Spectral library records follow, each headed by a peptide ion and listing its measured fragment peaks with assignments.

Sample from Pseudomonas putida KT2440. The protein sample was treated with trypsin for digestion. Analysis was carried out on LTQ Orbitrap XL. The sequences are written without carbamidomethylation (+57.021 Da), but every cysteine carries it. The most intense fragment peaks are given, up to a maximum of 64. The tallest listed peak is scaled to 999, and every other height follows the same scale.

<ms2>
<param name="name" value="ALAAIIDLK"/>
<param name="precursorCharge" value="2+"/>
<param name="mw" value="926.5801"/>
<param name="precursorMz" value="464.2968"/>
<x>67.823 70.066 72.081 84.081 86.097 104.053 110.071 120.081 129.102 136.075 147.112 157.133 185.128 256.164 260.196 289.160 375.221 376.192 484.275 488.309 523.261 601.389 672.426 743.464</x>
<rel_int>47 139 286 50 999 80 209 866 78 116 23 869 498 157 164 64 40 238 44 81 124 48 107 356</rel_int>
<ann>"" "" "" "K-NH3 immonium" "L/I immonium" "" "" "" "y1-H2O" "" "y1" "a2" "b2" "b3" "y2" "" "y3" "" "" "y4" "" "y5" "y6" "y7"</ann>
</ms2>
Confidence: almost certain, 99%